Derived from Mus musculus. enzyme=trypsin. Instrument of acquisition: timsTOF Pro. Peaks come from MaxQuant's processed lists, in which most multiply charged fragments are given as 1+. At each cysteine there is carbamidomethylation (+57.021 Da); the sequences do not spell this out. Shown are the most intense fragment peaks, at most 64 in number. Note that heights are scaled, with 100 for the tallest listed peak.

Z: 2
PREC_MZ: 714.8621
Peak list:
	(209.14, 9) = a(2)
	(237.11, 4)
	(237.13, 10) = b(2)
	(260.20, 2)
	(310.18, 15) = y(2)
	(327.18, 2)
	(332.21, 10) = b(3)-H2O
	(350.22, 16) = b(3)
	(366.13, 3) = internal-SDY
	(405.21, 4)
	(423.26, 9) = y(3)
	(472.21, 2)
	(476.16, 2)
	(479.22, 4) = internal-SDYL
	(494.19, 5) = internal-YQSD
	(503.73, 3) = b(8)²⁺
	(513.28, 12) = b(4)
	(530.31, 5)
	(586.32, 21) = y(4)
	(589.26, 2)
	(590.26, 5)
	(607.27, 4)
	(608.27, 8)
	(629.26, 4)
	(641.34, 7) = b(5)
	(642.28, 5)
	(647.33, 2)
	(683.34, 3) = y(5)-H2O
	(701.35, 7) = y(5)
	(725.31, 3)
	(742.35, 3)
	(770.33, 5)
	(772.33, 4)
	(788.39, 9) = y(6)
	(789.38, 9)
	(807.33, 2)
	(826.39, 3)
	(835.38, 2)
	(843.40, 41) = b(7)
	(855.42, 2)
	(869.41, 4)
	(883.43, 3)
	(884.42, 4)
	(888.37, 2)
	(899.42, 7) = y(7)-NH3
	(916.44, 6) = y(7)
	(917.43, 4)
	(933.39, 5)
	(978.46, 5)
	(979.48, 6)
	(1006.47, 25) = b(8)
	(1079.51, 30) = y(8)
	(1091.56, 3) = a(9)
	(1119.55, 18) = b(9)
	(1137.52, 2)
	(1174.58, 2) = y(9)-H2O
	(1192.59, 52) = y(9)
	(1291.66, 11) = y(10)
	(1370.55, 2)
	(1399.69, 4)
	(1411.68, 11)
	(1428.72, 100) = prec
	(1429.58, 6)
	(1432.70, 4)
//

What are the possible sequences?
{"HVIYQSDYLYK": "confident, 99%"}

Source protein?
Lymphocyte antigen 6 complex locus protein G5b (Ly6g5b, Q8K1T4), residues 85 to 95.

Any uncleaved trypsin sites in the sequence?
Missed sites: 0.

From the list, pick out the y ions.
y2, y3, y4, y5, y6, y7, y8, y9 and y10.